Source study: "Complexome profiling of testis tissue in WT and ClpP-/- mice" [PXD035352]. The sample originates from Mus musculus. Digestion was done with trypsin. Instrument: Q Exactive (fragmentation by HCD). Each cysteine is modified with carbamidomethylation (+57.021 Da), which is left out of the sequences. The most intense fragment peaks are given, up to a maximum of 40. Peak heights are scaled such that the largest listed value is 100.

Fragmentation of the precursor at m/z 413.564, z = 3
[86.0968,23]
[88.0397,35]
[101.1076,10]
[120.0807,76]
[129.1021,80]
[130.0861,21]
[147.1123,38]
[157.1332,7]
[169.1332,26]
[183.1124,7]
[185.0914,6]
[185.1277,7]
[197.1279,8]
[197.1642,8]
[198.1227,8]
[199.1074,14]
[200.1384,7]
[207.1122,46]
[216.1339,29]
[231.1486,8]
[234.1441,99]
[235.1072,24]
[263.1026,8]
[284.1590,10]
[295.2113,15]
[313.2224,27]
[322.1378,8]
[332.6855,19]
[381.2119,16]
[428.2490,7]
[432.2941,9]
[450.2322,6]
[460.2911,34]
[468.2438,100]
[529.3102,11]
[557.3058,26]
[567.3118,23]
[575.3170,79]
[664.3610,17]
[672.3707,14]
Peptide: KALFDPVSFSK
Confidence in the match: 0.99
Also possible: none
Modified residues: none; Molecular formula: C59H91N13O16; Calculated mass: 1237.6707 Da; Intensity explained: 94%; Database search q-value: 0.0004; Organism: Mus musculus
Ions assigned: 147.1123 y1 | 234.1441 y2 | 381.2119 y3 | 468.2438 y4 | 567.3118 y5 | 284.1590 y5++ | 664.3610 y6 | 332.6855 y6++ | 200.1384 b2 | 313.2224 b3 | 460.2911 b4 | 575.3170 b5 | 672.3707 b6 | 129.1021 y1-H2O | 130.0861 y1-NH3 | 216.1339 y2-H2O | 450.2322 y4-H2O | 183.1124 b2-NH3 | 295.2113 b3-H2O | 557.3058 b5-H2O | 101.1076 a1 | 432.2941 a4 | 157.1332 AL-CO internal | 169.1332 PV-CO internal | 185.1277 AL internal | 197.1279 PV internal | 207.1122 SF-CO internal | 235.1072 SF internal | 263.1026 FD internal | 322.1378 SFS internal | 86.0968 imm(L/I) | 88.0397 imm(D) | 120.0807 imm(F)